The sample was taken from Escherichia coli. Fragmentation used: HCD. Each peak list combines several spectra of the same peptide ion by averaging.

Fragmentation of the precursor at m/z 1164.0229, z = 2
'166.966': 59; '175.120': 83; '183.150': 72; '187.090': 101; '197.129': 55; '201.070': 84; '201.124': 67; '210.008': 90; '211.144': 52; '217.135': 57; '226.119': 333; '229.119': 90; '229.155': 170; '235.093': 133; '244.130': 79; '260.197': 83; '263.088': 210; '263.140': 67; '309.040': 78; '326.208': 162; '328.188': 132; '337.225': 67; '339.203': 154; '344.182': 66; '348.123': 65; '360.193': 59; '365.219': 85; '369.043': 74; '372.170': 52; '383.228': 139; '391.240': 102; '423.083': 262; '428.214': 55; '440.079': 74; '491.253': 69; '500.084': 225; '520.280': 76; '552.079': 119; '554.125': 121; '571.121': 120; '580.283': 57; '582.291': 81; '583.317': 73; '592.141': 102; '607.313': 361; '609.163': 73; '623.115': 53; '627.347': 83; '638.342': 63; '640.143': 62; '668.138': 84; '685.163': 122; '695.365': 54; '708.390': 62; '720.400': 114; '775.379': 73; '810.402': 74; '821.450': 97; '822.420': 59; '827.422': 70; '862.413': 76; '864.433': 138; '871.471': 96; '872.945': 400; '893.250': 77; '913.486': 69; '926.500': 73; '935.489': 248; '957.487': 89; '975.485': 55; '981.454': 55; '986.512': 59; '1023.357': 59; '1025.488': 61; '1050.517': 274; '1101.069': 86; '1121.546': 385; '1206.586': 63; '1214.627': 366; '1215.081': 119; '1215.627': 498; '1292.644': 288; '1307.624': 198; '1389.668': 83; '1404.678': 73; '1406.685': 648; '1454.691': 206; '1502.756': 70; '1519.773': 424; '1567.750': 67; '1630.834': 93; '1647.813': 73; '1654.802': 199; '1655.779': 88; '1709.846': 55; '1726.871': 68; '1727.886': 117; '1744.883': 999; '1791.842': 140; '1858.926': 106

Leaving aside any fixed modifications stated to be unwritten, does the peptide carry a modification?
Yes. What should be reported: oxidation on M1 and oxidation on M2.

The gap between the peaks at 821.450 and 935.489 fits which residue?
They sit 114.039 apart, and that matches asparagine (N) (residue mass 114.043).

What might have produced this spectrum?
M(ox)M(ox)CANPQLNELDNTISEMLK
Reliability: high, 99%
Not ruled out: nothing close

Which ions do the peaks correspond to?
mz,ion
260.197,y2
339.203,internal PQL
348.123,internal SEM
391.240,y3
520.280,y4
582.291,internal PQLNE
607.313,y5
695.365,internal PQLNEL
720.400,y6
821.450,y7
864.433,y15-NH3++
872.945,y15++
935.489,y8
1050.517,y9
1292.644,y11
1389.668,y12-NH3
1406.685,y12
1502.756,y13-NH3
1519.773,y13
1726.871,y15-H2O
1727.886,y15-H2O M+1
1744.883,y15
1858.926,y16

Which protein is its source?
Heat shock protein HslJ (hslJ, P52644), residues 91 to 110.

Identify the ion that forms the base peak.
The peak at m/z 1744.883 is y15: the last 15 residues (PQLNELDNTISEMLK), charge 1+.